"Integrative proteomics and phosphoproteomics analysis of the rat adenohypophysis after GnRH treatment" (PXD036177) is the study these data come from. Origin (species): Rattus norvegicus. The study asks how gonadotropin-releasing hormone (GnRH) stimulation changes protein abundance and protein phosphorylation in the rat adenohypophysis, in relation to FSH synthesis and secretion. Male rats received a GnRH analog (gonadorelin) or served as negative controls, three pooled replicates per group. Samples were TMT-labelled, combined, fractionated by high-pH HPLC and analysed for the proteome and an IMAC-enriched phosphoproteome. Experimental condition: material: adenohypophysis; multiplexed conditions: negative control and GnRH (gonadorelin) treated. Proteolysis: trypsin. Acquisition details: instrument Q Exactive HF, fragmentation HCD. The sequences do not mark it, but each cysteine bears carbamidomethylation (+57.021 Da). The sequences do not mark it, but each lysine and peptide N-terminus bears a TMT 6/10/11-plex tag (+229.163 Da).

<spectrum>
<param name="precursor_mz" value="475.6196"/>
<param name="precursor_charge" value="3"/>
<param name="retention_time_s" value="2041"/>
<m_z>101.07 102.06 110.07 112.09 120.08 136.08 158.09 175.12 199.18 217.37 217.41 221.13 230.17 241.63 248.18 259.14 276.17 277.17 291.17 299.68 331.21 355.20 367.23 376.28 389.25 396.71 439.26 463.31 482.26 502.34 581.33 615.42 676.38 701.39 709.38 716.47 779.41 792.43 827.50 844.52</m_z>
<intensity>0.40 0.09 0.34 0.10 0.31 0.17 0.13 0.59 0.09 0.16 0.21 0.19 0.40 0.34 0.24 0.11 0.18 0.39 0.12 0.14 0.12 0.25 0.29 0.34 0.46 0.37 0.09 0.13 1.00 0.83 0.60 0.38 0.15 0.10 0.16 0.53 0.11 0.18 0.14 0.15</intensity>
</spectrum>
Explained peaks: 101.07 = imm(Q); 110.07 = imm(H); 112.09 = imm(R-NH3); 158.09 = y1-NH3; 175.12 = y1; 230.17 = cleaved tag; 241.63 = b2++; 259.14 = y2-NH3; 276.17 = y2; 291.17 = b3++; 355.20 = b4++; 367.23 = b1; 389.25 = y3; 396.71 = b5-H2O++; 482.26 = b2; 502.34 = y4; 581.33 = b3; 615.42 = y5; 709.38 = b4; 716.47 = y6; 827.50 = y7-NH3; 844.52 = y7
First choice: HDVQTLLLTR - 99%
Elemental formula: C60[13C]4H110N17[15N]O18
Precursor error: +1.4 ppm
Cleavages seen: 9 of 9
Residues whose order the peaks leave open: none